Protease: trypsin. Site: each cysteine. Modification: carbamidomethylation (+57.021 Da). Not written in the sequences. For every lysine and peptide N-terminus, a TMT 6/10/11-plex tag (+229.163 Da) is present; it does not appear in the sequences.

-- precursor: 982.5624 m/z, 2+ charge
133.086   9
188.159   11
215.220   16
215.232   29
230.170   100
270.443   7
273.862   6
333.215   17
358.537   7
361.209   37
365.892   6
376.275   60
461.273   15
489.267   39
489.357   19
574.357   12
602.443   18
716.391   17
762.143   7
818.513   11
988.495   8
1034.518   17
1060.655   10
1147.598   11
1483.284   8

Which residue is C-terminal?
Lysine [K].

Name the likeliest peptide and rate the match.
MQLNSTEISELIK
Confidence: secure
Lower-ranked matches: none found

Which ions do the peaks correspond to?
230.170 = cleaved tag, 333.215 = a1, 361.209 = b1, 376.275 = y1, 461.273 = a2, 489.267 = b2, 489.357 = y2, 574.357 = a3, 602.443 = y3, 716.391 = b4, 818.513 = y5, 1060.655 = y7